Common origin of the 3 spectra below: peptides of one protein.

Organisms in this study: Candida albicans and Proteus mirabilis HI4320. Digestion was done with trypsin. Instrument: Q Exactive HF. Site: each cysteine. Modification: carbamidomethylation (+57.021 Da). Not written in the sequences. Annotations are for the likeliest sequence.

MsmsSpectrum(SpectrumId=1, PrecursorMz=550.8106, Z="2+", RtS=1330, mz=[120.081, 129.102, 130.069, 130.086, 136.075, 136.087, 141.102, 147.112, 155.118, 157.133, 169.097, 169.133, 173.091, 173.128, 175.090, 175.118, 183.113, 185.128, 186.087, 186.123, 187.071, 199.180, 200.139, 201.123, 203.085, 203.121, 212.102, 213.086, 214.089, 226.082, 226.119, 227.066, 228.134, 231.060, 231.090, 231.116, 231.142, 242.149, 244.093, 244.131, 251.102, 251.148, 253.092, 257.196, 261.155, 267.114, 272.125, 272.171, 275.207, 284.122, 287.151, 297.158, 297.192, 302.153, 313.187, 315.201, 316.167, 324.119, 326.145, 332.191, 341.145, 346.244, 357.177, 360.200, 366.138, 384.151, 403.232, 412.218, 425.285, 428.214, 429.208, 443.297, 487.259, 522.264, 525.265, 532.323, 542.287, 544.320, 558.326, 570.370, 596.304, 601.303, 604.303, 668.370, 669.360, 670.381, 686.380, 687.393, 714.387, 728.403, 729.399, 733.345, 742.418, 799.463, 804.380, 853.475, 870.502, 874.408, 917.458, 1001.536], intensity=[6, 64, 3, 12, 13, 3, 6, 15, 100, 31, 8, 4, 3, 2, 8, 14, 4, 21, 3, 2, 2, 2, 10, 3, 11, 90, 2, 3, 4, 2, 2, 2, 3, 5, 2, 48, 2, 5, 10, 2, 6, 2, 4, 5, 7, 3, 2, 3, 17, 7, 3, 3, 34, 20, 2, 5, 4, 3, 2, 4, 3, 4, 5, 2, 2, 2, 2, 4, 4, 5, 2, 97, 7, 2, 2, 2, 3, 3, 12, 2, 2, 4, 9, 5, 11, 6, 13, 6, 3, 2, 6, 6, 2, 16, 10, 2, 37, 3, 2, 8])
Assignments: 147.11 y1; 275.21 y2; 346.24 y3; 443.30 y4; 558.33 y5; 686.38 y6; 799.46 y7; 870.50 y8; 1001.54 y9; 231.12 b2; 302.15 b3; 129.10 y1-H2O; 130.09 y1-NH3; 257.20 y2-H2O; 425.29 y4-H2O; 668.37 y6-H2O; 669.36 y6-NH3; 853.48 y8-NH3; 203.12 a2; 141.10 internal PA-CO; 169.10 internal PA; 175.09 internal MA-CO; 200.14 internal AK; 203.09 internal MA; 213.09 internal DP; 242.15 internal LQ; 244.09 internal QD; 284.12 internal DPA; 297.19 internal PAK; 313.19 internal ALQ; 316.17 internal MAL; 341.15 internal QDP; 357.18 internal LQD; 412.22 internal DPAK; 428.21 internal ALQD
Top candidate: VMALQDPAKK (near certain, 99%)
Another precursor seems to contribute: ALIAEGGSAANK, charge 2, m/z 551.30; its peaks: 185.13 b2; 261.16 y2; 332.19 y3; 403.23 y4; 604.30 y7; 733.35 y8; 804.38 y9

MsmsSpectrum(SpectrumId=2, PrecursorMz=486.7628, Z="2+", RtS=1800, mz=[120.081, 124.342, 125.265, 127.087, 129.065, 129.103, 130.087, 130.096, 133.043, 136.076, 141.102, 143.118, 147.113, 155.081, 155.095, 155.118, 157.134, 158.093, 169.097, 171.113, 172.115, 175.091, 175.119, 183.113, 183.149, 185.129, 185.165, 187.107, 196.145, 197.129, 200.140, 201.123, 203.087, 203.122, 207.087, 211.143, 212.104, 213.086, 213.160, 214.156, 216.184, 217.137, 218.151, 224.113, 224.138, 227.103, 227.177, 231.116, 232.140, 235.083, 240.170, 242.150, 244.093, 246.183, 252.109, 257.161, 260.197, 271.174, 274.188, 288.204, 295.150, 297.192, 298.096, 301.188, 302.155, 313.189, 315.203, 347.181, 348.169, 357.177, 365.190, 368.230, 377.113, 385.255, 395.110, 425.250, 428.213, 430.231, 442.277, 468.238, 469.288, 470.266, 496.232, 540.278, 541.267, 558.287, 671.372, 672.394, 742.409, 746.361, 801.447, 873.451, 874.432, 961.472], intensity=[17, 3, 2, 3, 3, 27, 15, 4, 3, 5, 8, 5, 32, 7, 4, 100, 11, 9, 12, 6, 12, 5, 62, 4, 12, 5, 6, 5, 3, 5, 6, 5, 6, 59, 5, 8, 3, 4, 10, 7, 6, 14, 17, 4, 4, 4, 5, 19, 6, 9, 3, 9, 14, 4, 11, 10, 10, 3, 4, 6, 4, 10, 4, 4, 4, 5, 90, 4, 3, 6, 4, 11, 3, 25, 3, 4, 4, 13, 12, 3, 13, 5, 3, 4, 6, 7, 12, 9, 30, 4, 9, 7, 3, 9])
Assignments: 147.11 y1; 218.15 y2; 315.20 y3; 430.23 y4; 558.29 y5; 671.37 y6; 742.41 y7; 873.45 y8; 231.12 b2; 302.16 b3; 129.10 y1-H2O; 130.09 y1-NH3; 200.14 y2-H2O; 201.12 y2-NH3; 297.19 y3-H2O; 540.28 y5-H2O; 541.27 y5-NH3; 203.12 a2; 313.19 internal ALQ; 357.18 internal LQD; 428.21 internal ALQD
Top candidate: VMALQDPAK (near certain, 99%)
Another precursor seems to contribute: MLNHCESVTPLR, charge 3, m/z 486.24; its peaks: 175.12 y1; 288.20 y2; 385.26 y3; 496.23 b4; 801.45 y7; 961.47 y8

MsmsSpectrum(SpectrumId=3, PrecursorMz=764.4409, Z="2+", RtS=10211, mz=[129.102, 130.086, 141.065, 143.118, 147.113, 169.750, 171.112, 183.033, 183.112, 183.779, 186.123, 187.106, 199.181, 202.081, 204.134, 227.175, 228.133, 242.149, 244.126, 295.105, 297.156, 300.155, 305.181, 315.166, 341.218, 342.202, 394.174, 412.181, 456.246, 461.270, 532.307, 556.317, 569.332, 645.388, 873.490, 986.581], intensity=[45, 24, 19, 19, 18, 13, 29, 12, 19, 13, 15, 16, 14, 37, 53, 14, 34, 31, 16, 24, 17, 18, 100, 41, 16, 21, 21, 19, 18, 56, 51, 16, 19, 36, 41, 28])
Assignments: 147.11 y1; 204.13 y2; 305.18 y3; 461.27 y5; 532.31 y6; 645.39 y7; 873.49 y9; 986.58 y10; 228.13 b3; 315.17 b4; 129.10 y1-H2O; 130.09 y1-NH3; 186.12 y2-H2O; 187.11 y2-NH3; 297.16 b4-H2O; 412.18 b5-NH3; 199.18 internal LL-CO; 202.08 internal SN; 227.18 internal LL; 242.15 internal LAG; 244.13 internal GVS; 341.22 internal NLL; 342.20 internal LLD; 456.25 internal NLLD
Top candidate: AGVSNLLDILAGVTGK (near certain, 99%)

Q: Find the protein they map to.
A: Tryptophan--tRNA ligase (trpS, B4F0B6, Proteus mirabilis).

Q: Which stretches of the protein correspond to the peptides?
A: VMALQDPAK (194-202), VMALQDPAKK (194-203), AGVSNLLDILAGVTGK (249-264).

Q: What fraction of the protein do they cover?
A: Coverage by residue: 26 of 342 (8%).